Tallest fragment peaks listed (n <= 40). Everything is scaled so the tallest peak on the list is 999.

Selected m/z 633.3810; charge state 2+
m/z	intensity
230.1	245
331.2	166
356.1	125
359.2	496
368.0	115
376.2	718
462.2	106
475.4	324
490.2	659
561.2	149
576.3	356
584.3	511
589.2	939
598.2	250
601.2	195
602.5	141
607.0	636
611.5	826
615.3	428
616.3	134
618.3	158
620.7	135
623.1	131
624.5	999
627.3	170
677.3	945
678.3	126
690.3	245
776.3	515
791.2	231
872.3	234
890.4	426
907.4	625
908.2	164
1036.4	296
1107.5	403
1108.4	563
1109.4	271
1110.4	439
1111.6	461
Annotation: 376.2 -> y1 | 475.4 -> y2 | 576.3 -> y3 | 677.3 -> y4 | 776.3 -> y5 | 907.4 -> y6 | 359.2 -> b1 | 490.2 -> b2 | 589.2 -> b3 | 690.3 -> b4 | 791.2 -> b5 | 890.4 -> b6 | 872.3 -> b6-H2O | 331.2 -> a1 | 462.2 -> a2 | 561.2 -> a3 | 624.5 -> precursor-H2O(2+) | 678.3 -> y4+i | 908.2 -> y6+i
Proposed sequence: [TMT6plex]-EMVTTVK[TMT6plex] (0.99)
Molecular formula: C50[13C]8H102N10[15N]2O16S
Bonds covered: 6 of 6
Protein match: CRK SH3-binding GNRP (Rapgef1, Q3UHC1)
Position in protein: 199-205

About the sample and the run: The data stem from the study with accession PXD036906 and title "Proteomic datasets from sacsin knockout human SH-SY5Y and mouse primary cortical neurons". Sample from Mus musculus. The study asks how loss of sacsin, the protein mutated in the inherited cerebellar ataxia ARSACS, causes cellular deficits. Sacsin knockout and wild type human SH-SY5Y cells and mouse primary cortical neurons were profiled by proteome, phosphoproteome, kinome and surfaceome analyses. The single run here is a TMT-multiplexed primary neuron proteome search result that combines both genotypes. Digestion of the proteins employed trypsin. The experiment used CID for fragmentation. Fragment m/z values are accurate only to about 0.5.